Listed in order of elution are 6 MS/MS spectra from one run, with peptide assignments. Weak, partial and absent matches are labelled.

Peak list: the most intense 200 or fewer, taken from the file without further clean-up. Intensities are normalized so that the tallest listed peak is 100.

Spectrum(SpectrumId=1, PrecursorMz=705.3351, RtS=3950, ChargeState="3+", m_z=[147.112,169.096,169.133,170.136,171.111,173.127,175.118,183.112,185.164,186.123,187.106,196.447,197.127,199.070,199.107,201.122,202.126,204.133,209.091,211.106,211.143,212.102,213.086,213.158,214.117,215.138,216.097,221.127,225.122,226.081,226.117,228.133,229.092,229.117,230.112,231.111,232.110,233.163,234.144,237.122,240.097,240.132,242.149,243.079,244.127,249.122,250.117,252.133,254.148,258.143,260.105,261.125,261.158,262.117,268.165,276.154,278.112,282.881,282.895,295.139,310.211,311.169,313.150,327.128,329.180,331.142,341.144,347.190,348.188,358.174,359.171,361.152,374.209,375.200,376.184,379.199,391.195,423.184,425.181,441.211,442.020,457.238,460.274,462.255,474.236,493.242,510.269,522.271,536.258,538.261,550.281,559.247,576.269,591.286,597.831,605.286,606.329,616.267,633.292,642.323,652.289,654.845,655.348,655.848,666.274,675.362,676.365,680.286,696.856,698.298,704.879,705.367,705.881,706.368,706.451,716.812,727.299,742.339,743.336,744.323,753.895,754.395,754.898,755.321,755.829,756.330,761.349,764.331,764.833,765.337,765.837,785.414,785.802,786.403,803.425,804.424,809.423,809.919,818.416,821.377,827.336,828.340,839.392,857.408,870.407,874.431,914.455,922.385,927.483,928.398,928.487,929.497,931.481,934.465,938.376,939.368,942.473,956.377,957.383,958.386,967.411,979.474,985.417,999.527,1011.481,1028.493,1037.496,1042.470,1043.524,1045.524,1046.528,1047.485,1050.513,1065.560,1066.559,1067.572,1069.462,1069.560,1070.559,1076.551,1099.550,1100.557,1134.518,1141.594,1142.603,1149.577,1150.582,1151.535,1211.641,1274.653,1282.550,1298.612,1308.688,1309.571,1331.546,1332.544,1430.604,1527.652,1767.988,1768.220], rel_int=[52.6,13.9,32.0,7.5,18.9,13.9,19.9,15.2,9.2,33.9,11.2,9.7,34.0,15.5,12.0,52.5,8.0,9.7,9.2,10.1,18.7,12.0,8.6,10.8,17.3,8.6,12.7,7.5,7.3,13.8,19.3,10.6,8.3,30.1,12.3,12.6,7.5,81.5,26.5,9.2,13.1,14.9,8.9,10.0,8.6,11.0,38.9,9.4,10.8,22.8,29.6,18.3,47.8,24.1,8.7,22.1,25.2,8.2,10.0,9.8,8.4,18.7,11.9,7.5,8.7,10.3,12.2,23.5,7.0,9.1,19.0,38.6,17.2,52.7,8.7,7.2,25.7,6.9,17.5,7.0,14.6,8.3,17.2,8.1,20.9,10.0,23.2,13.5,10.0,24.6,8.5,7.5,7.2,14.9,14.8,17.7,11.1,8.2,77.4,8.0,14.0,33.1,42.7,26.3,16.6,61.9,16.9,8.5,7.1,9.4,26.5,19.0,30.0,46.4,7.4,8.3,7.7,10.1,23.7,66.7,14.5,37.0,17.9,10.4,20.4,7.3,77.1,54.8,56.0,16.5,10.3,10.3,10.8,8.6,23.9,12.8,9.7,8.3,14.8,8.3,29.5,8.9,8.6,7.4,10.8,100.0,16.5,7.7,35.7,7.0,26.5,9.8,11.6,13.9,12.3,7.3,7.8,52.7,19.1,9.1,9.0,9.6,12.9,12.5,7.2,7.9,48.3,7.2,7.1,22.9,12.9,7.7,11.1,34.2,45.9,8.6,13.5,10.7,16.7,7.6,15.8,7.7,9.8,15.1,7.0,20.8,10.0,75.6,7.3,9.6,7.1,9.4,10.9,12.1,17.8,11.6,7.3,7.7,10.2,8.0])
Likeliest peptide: Q(-nh3)LDDKDEEINQQSQLAEK (60%)
Fragment assignments: 675.362 -> y6, 956.377 -> b8, 147.112 -> y1, 197.127 -> a2, 827.336 -> b7, 803.425 -> y7, 347.190 -> y3, 1045.524 -> y9, 258.143 -> y2-H2O, 276.154 -> y2, 957.383 -> b8 iso1, 460.274 -> y4, 676.365 -> y6 iso1, 914.455 -> y8-NH3, 1069.462 -> b9, 1046.528 -> y9 iso1, 804.424 -> y7 iso1, 938.376 -> b8-H2O, 931.481 -> y8, 755.321 -> b13-NH3++, 785.414 -> y7-H2O, 698.298 -> b6, 958.386 -> b8 iso2, 828.340 -> b7 iso1, 329.180 -> y3-H2O, 786.403 -> y7-NH3, 680.286 -> b6-H2O, 457.238 -> y8-H2O++, 1028.493 -> y9-NH3, 225.122 -> b2

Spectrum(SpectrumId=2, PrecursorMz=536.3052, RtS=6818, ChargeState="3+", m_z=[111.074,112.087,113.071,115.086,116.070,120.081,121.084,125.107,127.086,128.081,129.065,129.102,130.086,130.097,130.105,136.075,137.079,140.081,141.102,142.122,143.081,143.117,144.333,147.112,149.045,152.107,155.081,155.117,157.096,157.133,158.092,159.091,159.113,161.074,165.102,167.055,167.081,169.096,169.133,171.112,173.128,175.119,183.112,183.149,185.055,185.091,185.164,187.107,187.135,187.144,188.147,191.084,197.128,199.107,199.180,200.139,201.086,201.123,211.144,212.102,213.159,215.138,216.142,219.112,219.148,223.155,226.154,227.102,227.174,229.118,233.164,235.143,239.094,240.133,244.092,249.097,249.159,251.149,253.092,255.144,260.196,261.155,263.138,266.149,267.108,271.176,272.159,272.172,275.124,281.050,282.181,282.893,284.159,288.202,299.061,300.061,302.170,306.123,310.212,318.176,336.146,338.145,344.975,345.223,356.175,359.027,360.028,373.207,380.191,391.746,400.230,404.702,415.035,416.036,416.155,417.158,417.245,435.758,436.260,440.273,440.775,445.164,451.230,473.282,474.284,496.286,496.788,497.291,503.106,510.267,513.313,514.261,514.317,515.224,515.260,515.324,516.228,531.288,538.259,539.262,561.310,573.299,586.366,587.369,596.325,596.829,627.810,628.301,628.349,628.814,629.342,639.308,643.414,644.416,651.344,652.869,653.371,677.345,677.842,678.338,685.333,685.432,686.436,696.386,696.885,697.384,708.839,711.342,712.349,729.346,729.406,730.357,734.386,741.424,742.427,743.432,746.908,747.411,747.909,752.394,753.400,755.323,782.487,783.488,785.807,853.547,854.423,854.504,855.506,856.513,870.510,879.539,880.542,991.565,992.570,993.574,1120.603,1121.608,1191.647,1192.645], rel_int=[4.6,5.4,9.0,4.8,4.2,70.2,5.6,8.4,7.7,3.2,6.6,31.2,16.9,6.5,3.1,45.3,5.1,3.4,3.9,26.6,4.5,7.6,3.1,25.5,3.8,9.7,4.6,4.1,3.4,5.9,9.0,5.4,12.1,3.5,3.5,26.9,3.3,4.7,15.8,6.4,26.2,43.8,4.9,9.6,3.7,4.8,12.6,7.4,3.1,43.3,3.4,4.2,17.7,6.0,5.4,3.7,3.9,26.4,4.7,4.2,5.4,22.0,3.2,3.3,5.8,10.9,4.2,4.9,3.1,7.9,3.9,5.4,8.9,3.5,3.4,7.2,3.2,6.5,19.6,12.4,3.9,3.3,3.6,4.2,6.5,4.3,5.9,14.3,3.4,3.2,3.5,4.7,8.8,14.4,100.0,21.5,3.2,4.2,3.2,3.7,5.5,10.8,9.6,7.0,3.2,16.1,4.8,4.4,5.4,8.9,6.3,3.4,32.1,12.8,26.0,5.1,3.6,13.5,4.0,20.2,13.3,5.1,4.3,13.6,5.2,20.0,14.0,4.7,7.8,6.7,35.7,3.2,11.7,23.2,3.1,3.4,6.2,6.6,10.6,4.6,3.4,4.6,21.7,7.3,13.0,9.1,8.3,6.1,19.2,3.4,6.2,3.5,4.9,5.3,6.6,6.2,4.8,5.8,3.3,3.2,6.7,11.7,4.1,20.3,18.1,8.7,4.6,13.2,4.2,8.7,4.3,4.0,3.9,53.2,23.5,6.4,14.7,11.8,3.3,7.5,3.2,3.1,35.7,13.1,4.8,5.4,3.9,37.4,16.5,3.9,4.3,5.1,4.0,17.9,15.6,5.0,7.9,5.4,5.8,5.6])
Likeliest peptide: LTSLAEHILDIQPR at M+1 (99%)
Intensity explained: 32%; Bond coverage: 12 of 13
Fragment assignments: 741.424 -> y6, 175.119 -> y1, 187.144 -> a2, 854.504 -> y7, 513.313 -> y4, 742.427 -> y6 iso1, 215.138 -> b2, 696.386 -> y12++, 496.286 -> y8++, 696.885 -> y12++ iso1, 991.565 -> y8, 197.128 -> b2-H2O, 855.506 -> y7 iso1, 992.570 -> y8 iso1, 746.908 -> y13++, 272.172 -> y2, 496.788 -> y8++ iso1, 596.325 -> y10++, 255.144 -> y2-NH3, 747.411 -> y13++ iso1, 514.317 -> y4 iso1, 338.145 -> internal AEH, 596.829 -> y10++ iso1, 158.092 -> y1-NH3, 284.159 -> b3-H2O, 697.384 -> y12++ iso2, 1120.603 -> y9, 752.394 -> b7, 743.432 -> y6 iso2, 400.230 -> y3, 652.869 -> y11++, 272.159 -> internal SLA, 1191.647 -> y10, 1192.645 -> y10 iso1, 112.087 -> imm. R-NH3, 1121.608 -> y9 iso1, 380.191 -> internal EHI, 993.574 -> y8 iso2, 653.371 -> y11++ iso1, 497.291 -> y8++ iso2, 373.207 -> internal TSLA, 451.230 -> internal LAEH, 856.513 -> y7 iso2, 734.386 -> b7-H2O, 515.324 -> y4 iso2, 188.147 -> a2 iso1, 747.909 -> y13++ iso2, 302.170 -> b3, 216.142 -> b2 iso1, 753.400 -> b7 iso1

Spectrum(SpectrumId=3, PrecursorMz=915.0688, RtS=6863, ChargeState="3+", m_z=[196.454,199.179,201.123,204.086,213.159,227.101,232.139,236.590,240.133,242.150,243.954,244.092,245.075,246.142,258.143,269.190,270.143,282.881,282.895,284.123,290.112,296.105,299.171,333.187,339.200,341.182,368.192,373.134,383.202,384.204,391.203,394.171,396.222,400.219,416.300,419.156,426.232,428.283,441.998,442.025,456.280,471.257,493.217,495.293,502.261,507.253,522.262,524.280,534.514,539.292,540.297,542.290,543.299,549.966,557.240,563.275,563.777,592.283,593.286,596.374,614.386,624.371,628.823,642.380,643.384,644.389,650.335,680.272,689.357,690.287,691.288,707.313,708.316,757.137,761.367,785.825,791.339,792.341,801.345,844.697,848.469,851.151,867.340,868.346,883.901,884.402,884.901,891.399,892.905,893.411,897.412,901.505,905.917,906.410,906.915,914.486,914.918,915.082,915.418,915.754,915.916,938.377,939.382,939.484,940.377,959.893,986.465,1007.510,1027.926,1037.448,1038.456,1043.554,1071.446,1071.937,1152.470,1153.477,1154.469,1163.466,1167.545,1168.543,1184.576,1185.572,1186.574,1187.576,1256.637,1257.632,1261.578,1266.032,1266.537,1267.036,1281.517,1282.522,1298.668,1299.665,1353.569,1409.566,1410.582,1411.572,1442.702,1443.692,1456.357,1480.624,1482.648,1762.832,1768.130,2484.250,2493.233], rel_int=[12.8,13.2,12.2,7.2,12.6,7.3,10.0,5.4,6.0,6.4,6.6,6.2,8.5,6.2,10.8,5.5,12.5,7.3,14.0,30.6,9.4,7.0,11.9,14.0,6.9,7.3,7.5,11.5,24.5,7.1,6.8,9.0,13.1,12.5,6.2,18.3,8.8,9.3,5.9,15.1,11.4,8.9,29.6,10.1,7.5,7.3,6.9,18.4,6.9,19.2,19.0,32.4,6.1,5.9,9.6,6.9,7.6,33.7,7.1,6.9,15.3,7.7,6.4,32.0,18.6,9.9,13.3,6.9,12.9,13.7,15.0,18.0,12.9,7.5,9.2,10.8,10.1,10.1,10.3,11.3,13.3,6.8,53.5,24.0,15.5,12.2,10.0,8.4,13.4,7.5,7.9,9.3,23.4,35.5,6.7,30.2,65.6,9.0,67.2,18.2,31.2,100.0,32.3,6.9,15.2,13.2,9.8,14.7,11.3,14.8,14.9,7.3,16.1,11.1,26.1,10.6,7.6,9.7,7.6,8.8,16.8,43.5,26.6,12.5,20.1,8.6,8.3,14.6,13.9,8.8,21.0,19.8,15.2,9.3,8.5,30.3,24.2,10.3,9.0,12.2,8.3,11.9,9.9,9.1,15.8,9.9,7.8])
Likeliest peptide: TGLQAAPADLC(cam)YAGAEDVAC(cam)DVC(cam)TGR at M+2 (99%)
Intensity explained: 33%; Bond coverage: 15 of 25
Fragment assignments: 938.377 -> y8, 867.340 -> y7, 592.283 -> y5, 542.290 -> b6, 939.382 -> y8 iso1, 284.123 -> internal PAD, 1409.566 -> y13, 493.217 -> y4, 1152.470 -> y10, 1410.582 -> y13 iso1, 868.346 -> y7 iso1, 1281.517 -> y11, 1282.522 -> y11 iso1, 524.280 -> b6-H2O, 707.313 -> y6, 940.377 -> y8 iso2, 691.288 -> y6-NH3 iso1, 1038.456 -> y9 iso1, 1037.448 -> y9, 333.187 -> y3, 690.287 -> y6-NH3, 708.316 -> y6 iso1, 400.219 -> b4, 299.171 -> internal GLQ, 1480.624 -> y14, 373.134 -> internal GAED, 1153.477 -> y10 iso1, 232.139 -> y2, 557.240 -> internal PADLC(cam), 471.257 -> b5, 1261.578 -> b12, 368.192 -> internal QAAP, 593.286 -> y5 iso1, 543.299 -> b6 iso1, 240.133 -> internal AAP

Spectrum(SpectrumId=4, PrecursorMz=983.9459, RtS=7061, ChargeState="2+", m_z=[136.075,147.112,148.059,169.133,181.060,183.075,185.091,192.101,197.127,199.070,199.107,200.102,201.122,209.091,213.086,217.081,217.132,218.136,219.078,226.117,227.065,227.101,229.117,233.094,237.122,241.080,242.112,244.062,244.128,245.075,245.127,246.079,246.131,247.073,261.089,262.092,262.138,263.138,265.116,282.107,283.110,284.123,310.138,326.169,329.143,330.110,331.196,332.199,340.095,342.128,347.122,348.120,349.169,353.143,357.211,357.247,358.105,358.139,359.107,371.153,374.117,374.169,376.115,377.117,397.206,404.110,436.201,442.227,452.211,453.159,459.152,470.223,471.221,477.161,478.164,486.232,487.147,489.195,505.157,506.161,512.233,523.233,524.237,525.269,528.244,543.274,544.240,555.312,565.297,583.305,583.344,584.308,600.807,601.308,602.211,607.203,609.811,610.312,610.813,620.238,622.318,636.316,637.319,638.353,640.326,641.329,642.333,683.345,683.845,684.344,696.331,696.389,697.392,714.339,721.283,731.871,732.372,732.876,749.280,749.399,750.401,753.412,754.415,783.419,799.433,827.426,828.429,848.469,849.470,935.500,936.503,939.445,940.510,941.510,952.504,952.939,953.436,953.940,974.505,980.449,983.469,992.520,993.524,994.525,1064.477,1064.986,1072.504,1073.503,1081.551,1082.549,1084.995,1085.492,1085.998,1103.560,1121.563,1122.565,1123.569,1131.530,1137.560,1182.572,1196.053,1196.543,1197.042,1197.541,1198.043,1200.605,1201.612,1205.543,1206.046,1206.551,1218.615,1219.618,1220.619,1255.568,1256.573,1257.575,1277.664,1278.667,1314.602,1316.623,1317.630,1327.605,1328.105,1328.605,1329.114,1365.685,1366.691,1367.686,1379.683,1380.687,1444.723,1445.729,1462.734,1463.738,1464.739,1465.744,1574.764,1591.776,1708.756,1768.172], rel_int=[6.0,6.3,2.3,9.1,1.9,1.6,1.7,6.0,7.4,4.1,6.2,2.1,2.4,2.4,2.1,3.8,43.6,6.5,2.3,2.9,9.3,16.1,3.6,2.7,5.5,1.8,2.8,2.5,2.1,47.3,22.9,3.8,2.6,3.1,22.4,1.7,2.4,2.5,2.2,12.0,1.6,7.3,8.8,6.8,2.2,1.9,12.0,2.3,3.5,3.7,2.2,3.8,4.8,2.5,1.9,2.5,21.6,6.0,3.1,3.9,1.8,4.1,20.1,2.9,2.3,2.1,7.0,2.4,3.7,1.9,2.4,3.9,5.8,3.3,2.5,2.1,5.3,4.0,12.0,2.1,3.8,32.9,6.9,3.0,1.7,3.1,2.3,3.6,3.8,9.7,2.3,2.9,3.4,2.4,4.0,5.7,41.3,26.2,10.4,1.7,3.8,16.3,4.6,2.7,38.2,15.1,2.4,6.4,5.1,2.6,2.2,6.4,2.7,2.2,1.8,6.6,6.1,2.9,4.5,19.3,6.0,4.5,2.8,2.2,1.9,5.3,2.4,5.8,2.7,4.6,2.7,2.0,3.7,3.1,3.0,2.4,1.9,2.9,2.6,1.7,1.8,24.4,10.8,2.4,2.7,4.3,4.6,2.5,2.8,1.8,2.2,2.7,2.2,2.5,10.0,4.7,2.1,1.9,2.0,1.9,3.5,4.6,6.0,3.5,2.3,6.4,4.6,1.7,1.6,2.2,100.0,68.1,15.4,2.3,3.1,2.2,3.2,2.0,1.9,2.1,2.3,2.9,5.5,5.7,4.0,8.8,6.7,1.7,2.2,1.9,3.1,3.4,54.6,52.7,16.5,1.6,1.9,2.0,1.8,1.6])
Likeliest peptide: DIIEEEEQALDASSSSDK at M+1 (30%); else RPNGSC(cam)SRGMGGGRTM(ox)GGR (25%)
Fragment assignments for the first candidate: 523.233 -> y5, 436.201 -> y4, 524.237 -> y5 iso1, 147.112 -> y1, 349.169 -> y3, 229.117 -> b2, 201.122 -> a2, 262.138 -> y2, 244.128 -> y2-H2O, 980.449 -> y10

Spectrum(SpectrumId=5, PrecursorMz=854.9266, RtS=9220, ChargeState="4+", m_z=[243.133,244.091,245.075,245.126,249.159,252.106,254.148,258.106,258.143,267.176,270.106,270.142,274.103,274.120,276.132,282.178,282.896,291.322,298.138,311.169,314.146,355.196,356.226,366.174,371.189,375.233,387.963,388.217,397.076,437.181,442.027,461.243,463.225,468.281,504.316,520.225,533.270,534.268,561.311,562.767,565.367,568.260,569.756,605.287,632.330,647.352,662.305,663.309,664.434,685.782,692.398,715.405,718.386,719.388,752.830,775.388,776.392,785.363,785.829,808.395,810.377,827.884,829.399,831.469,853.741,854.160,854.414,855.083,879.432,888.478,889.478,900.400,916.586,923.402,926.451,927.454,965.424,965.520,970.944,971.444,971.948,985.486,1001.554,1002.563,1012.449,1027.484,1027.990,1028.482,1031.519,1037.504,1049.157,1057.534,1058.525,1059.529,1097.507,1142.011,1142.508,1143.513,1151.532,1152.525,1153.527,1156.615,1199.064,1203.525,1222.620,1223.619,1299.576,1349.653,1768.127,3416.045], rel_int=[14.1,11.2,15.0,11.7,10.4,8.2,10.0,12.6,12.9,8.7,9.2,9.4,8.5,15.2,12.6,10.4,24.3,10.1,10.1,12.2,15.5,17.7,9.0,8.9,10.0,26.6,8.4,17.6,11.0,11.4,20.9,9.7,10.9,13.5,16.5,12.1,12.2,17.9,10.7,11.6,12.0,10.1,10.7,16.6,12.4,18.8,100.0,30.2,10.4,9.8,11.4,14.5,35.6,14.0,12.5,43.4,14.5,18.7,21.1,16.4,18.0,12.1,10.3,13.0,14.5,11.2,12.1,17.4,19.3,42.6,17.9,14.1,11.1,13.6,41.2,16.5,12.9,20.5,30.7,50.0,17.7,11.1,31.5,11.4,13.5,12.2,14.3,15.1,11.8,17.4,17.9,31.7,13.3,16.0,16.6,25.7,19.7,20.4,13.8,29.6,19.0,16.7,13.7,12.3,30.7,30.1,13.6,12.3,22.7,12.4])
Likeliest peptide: GPGVLHPYDSGHVAMTYTGLC(cam)SLLILGDDLSR at M+2 (90%)
Intensity explained: 31%; Bond coverage: 12 of 31
Fragment assignments: 662.305 -> y6, 971.444 -> b19++ iso1, 775.388 -> y7, 888.478 -> y8, 1001.554 -> y9, 970.944 -> b19++, 663.309 -> y6 iso1, 375.233 -> y3, 1142.011 -> b22-H2O++, 1142.508 -> b22-H2O++ iso1, 810.377 -> b16++, 889.478 -> y8 iso1, 971.948 -> b19++ iso2, 605.287 -> y5, 776.392 -> y7 iso1, 1027.990 -> b20++ iso1, 311.169 -> b4, 1027.484 -> b20++, 854.414 -> parent++++, 1002.563 -> y9 iso1, 463.225 -> b14+++, 561.311 -> b6, 254.148 -> internal PGV

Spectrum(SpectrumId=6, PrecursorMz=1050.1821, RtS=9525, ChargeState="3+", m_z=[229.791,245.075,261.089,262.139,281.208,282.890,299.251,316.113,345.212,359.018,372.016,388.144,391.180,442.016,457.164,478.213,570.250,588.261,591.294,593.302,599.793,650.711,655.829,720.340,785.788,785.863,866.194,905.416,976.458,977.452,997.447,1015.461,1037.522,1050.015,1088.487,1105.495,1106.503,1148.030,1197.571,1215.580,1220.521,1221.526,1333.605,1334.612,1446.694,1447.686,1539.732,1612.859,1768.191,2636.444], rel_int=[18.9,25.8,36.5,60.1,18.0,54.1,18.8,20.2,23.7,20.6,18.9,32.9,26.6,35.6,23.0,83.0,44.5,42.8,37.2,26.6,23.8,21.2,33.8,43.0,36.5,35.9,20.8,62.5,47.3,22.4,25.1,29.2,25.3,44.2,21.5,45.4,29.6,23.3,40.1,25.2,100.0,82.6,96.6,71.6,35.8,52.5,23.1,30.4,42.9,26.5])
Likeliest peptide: DSGGASIAEQVLSIMEIILDEANAEISEDK at M+1 (99%)
Intensity explained: 65%; Bond coverage: 15 of 29
Fragment assignments: 1220.521 -> y11, 1333.605 -> y12, 478.213 -> y4, 1221.526 -> y11 iso1, 1334.612 -> y12 iso1, 905.416 -> y8, 262.139 -> y2, 1447.686 -> y13 iso1, 976.458 -> y9, 1105.495 -> y10, 570.250 -> b7-H2O, 720.340 -> y6, 588.261 -> b7, 1197.571 -> b13-H2O, 591.294 -> y5, 261.089 -> internal ME, 1446.694 -> y13, 388.144 -> b5, 1106.503 -> y10 iso1, 1015.461 -> b11, 391.180 -> y3, 245.075 -> internal DE, 1215.580 -> b13, 997.447 -> b11-H2O, 457.164 -> b6-H2O, 316.113 -> internal DEA

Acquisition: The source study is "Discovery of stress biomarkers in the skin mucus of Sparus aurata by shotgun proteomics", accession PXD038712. Sampled organism(s): Sparus aurata. Conditions of this sample: material: skin mucus; treatment: hypoxia. Cleavage enzyme: trypsin. For these measurements the instrument was Q Exactive.